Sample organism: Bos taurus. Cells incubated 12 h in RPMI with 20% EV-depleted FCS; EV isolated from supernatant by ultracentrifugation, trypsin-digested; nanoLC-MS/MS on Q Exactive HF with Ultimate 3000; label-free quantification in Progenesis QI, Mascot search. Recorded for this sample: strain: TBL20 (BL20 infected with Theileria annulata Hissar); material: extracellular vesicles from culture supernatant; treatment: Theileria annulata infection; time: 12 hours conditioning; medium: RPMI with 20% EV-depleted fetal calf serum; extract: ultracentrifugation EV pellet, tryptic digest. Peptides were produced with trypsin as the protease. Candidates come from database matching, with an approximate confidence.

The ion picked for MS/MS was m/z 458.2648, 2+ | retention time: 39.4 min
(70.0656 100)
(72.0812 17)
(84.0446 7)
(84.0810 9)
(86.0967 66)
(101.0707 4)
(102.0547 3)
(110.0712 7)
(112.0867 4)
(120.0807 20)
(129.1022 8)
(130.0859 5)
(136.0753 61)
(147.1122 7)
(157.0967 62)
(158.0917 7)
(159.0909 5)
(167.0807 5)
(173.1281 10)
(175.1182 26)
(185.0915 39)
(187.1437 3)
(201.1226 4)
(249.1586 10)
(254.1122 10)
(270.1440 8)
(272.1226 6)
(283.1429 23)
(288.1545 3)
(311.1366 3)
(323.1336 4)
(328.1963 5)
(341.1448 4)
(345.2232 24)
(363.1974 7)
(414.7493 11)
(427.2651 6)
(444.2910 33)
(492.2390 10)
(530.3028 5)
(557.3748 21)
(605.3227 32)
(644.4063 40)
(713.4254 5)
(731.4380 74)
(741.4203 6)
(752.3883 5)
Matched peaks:
y(1) 175.1182
y(3) 345.2232
y(4) 444.2910
y(5) 557.3748
y(6) 644.4063
y(7) 731.4380
y(8)^2+ 414.7493
b(2) 185.0915
b(3) 272.1226
y(1)-NH3 158.0917
y(3)-NH3 328.1963
y(4)-NH3 427.2651
y(7)-H2O 713.4254
b(2)-H2O 167.0807
b(3)-H2O 254.1122
b(4)-H2O 341.1448
a(2) 157.0967
internal SL-CO 173.1281
internal SL 201.1226
internal SSL-H2O 270.1440
internal SSL 288.1545
immonium P 70.0656
immonium V 72.0812
immonium L/I 86.0967
immonium R-NH3 112.0867
Best hit: SPSSLVGLR - 0.99
PTMs: none
Chemical formula: C39H70N12O13
Precursor mass error: -3.8 ppm
Bond coverage: 7 of 8
Protein's organism: Bos taurus
Observed mass: 914.515 Da
Termini: one end was not made by the enzyme